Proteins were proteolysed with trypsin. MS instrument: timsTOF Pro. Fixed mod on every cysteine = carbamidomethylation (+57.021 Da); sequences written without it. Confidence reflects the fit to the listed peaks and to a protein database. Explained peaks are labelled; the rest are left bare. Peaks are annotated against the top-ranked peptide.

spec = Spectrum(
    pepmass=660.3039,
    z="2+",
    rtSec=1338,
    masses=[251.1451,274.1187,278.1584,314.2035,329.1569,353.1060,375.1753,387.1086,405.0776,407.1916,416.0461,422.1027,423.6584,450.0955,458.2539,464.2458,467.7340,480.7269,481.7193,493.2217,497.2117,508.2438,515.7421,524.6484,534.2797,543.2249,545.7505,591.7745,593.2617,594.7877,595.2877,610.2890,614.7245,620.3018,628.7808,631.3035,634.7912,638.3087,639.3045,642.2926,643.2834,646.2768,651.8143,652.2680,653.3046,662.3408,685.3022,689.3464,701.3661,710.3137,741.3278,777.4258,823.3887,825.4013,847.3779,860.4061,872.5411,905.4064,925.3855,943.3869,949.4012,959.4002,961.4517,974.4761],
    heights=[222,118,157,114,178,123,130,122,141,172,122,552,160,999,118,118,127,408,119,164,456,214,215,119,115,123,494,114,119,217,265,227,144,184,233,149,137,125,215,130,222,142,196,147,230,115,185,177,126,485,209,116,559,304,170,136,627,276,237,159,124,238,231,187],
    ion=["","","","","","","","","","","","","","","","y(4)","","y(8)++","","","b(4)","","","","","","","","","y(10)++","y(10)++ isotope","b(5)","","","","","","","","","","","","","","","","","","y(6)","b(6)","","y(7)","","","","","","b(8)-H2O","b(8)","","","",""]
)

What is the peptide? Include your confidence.
MVEHLMDSVMK (confidence 99%)